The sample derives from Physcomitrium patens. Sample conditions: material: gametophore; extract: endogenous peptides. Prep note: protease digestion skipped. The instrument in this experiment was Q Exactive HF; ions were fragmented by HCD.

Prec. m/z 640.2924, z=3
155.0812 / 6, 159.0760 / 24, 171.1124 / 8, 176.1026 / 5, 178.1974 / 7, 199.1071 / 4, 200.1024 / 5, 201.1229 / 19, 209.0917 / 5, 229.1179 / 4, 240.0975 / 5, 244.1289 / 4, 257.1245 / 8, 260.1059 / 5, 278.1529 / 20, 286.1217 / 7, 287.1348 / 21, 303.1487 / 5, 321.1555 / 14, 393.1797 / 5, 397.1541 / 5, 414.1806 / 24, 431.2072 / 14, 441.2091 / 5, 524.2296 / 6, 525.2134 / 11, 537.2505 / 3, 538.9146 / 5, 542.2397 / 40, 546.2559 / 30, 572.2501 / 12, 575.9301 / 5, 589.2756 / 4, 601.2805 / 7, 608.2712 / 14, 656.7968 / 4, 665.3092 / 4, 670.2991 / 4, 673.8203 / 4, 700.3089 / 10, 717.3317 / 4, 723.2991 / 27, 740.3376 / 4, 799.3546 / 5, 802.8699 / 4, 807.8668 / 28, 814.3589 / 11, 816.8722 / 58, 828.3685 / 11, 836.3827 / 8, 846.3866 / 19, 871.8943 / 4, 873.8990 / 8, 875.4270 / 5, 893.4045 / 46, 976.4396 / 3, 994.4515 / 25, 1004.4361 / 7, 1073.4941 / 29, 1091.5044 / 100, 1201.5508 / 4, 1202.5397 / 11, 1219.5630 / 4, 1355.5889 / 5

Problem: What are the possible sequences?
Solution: SAQPGMQQPTGLDNTDMK [99%]

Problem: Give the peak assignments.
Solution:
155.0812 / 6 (internal-PG), 159.0760 / 24 (b(2)), 171.1124 / 8 (internal-GL), 176.1026 / 5 (n/a), 178.1974 / 7 (n/a), 199.1071 / 4 (internal-PT), 200.1024 / 5 (internal-AQ), 201.1229 / 19 (internal-LD-CO), 209.0917 / 5 (n/a), 229.1179 / 4 (internal-LD), 240.0975 / 5 (n/a), 244.1289 / 4 (n/a), 257.1245 / 8 (internal-QQ), 260.1059 / 5 (internal-MQ), 278.1529 / 20 (y(2)), 286.1217 / 7 (internal-PGM), 287.1348 / 21 (b(3)), 303.1487 / 5 (n/a), 321.1555 / 14 (n/a), 393.1797 / 5 (y(3)), 397.1541 / 5 (n/a), 414.1806 / 24 (internal-QPGM), 431.2072 / 14 (n/a), 441.2091 / 5 (b(5)), 524.2296 / 6 (n/a), 525.2134 / 11 (n/a), 537.2505 / 3 (y(10)-H2O^2+), 538.9146 / 5 (n/a), 542.2397 / 40 (internal-PGMQQ), 546.2559 / 30 (y(10)^2+), 572.2501 / 12 (b(6)), 575.9301 / 5 (n/a), 589.2756 / 4 (n/a), 601.2805 / 7 (y(11)-H2O^2+), 608.2712 / 14 (y(5)), 656.7968 / 4 (n/a), 665.3092 / 4 (y(12)-H2O^2+), 670.2991 / 4 (n/a), 673.8203 / 4 (n/a), 700.3089 / 10 (b(7)), 717.3317 / 4 (n/a), 723.2991 / 27 (y(6)), 740.3376 / 4 (n/a), 799.3546 / 5 (n/a), 802.8699 / 4 (n/a), 807.8668 / 28 (y(15)-H2O^2+), 814.3589 / 11 (n/a), 816.8722 / 58 (y(15)^2+), 828.3685 / 11 (b(8)), 836.3827 / 8 (y(7)), 846.3866 / 19 (n/a), 871.8943 / 4 (y(16)-H2O^2+), 873.8990 / 8 (n/a), 875.4270 / 5 (n/a), 893.4045 / 46 (y(8)), 976.4396 / 3 (y(9)-H2O), 994.4515 / 25 (y(9)), 1004.4361 / 7 (n/a), 1073.4941 / 29 (y(10)-H2O), 1091.5044 / 100 (y(10)), 1201.5508 / 4 (y(11)-H2O), 1202.5397 / 11 (y(11)-NH3), 1219.5630 / 4 (y(11)), 1355.5889 / 5 (n/a)

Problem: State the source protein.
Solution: Uncharacterized protein (LOC112278541, A0A2K1IA93), residues 284 to 301.

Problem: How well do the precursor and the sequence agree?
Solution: theoretical_mz=640.2926; error=-0.4 ppm.

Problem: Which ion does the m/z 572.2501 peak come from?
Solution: Identity of m/z 572.2501: b(6) - the first 6 residues (SAQPGM), charge 1+.